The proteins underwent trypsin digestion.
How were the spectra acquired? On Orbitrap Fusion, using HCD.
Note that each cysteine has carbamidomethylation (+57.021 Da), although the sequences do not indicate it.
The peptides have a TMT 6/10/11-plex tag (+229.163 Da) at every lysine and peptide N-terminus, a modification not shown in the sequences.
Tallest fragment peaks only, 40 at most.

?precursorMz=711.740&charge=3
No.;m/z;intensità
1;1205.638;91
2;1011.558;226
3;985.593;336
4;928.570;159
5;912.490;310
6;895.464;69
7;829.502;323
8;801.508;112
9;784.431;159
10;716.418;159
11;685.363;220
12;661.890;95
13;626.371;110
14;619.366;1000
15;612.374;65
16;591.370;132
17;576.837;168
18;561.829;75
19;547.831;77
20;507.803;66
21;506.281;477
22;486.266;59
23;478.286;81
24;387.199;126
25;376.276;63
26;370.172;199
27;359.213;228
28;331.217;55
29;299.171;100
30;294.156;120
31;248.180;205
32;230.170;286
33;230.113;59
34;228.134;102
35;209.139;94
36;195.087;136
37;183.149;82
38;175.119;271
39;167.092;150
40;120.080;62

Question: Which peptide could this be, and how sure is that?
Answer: EFLPIVGHVQVAQVPDR
Reliability: 99%

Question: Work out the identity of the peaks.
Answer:
120.080: F immonium
167.092: internal-GH-CO
175.119: y1
195.087: internal-GH
228.134: internal-VQ
230.170: intact tag
294.156: internal-VGH
299.171: internal-QVA
331.217: a1
359.213: b1
370.172: y3-NH3
387.199: y3
478.286: a2
486.266: y4
506.281: b2
561.829: b8++
591.370: a3
619.366: b3
685.363: y6
716.418: b4
784.431: y7
801.508: a5
829.502: b5
895.464: y8-NH3
912.490: y8
928.570: b6
985.593: b7
1011.558: y9
1205.638: y11

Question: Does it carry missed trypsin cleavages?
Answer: Missed cleavages: none.

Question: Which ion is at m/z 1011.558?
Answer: The identity of the m/z 1011.558 peak is y9: the last 9 residues (VQVAQVPDR), charge 1+.

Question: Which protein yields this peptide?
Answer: Putative hydroxypyruvate isomerase (Hyi, F1LZJ4), residues 203 to 219; the same sequence is also encoded elsewhere (other genes: 1).

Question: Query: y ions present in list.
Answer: y1, y3, y4, y6, y7, y8, y9 and y11.